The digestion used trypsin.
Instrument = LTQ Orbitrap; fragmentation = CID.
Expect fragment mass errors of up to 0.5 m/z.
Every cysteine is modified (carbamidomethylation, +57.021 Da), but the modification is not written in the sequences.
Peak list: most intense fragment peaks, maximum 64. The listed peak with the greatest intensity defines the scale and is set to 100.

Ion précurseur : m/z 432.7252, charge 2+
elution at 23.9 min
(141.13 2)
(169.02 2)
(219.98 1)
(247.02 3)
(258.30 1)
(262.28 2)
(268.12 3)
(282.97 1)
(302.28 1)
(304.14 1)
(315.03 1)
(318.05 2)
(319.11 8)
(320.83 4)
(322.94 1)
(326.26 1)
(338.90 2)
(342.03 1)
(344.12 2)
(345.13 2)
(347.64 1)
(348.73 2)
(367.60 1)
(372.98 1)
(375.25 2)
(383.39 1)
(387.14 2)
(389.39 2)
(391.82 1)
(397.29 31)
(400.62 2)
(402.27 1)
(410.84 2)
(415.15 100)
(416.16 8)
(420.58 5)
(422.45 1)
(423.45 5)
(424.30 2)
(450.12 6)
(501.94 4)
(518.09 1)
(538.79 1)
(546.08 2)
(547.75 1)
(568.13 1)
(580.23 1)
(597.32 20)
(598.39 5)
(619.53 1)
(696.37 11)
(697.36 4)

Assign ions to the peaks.
319.11 → y3 +GSR
450.12 → y4 +M
597.32 → y5 +F
696.37 → y6 +V
348.73 → y6++
397.29 → y7++ +P
169.02 → b2 +AP
268.12 → b3 +V
415.15 → b4 +F
416.16 → b4 isotope
598.39 → y5 isotope
697.36 → y6 isotope

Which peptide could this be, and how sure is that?
APVFMGSR (high)

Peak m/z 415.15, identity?
The ion b4 accounts for m/z 415.15: the first 4 residues (APVF), charge 1+.

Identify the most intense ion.
m/z 415.15, ion b4, the first 4 residues (APVF), charge 1+.

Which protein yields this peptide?
fructose-bisphosphatase (Tb09.211.0540, Q38EA4), residues 317 to 324.

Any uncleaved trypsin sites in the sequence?
No missed cleavages.